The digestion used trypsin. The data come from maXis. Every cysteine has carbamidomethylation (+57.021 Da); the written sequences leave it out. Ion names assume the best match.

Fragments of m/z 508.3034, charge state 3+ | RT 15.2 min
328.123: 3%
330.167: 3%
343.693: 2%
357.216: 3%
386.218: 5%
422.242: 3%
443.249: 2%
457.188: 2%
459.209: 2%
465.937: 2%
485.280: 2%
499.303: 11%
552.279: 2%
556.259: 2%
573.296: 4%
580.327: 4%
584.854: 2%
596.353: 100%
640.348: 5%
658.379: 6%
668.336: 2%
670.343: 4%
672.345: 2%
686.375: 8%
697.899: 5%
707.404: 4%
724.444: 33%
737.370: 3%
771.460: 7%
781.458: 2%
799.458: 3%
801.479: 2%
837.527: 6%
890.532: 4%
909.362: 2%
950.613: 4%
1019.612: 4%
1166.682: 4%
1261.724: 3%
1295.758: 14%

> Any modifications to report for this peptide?
No, none to report.

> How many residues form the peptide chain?
Number of residues: 13.

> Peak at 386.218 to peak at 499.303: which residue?
For a gap of 113.085, the match is leucine or isoleucine (L/I), with residue mass 113.084.

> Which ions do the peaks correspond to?
y3	386.218
y4	499.303
y5	596.353
y6	724.444
y7	837.527
y8	950.613
y10	1166.682
y12^2	697.899
b3	357.216
b5	573.296
b6	686.375
b6^2	343.693
b7	799.458
b5-NH3	556.259
b7-H2O	781.458
a6	658.379
a7	771.460
SEL internal	330.167
PINP internal	422.242
SELI internal	443.249
ESEL internal	459.209

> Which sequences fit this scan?
1. KVESELIKPINPR: high, 99%

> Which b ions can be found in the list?
b3, b5, b6 and b7.

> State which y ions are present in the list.
y3, y4, y5, y6, y7, y8, y10 and y12.

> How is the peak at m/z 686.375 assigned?
m/z 686.375: b6, the first 6 residues (KVESEL), charge 1+.

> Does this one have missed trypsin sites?
The count is 1, after K1.